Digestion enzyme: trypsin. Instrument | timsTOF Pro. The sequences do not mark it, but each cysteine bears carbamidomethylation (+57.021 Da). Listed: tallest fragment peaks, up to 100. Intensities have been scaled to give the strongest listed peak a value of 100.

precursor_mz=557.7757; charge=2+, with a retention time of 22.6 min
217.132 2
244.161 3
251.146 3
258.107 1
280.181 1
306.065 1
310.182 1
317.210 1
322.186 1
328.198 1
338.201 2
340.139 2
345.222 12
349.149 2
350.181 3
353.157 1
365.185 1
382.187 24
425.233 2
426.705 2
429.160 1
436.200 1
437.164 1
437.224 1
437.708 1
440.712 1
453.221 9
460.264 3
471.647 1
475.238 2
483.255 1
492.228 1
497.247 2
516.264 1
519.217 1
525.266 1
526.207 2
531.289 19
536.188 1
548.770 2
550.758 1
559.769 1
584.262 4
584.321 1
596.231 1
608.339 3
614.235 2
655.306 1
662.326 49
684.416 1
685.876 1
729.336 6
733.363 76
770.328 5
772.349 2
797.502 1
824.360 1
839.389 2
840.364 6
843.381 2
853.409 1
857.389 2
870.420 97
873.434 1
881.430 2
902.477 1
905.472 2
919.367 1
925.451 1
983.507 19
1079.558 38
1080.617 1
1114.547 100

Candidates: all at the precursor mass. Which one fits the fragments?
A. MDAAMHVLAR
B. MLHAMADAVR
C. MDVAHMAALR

Pick B, MLHAMADAVR. b and y ion matches: 1 for A, 11 for B and 1 for C.

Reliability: 99%
Marked peaks: {"217.132": "a2", "258.107": "int. ADA", "322.186": "int. LHA", "328.198": "y3-NH3", "340.139": "int. HAM", "345.222": "y3", "382.187": "b3", "425.233": "a4", "426.705": "y8-H2O^2+", "453.221": "b4", "483.255": "y9-H2O^2+", "531.289": "y5", "548.770": "parent-H2O^2+", "584.262": "b5", "655.306": "b6", "662.326": "y6", "733.363": "y7", "770.328": "b7", "853.409": "y8-NH3", "870.420": "y8", "983.507": "y9", "1114.547": "parent"}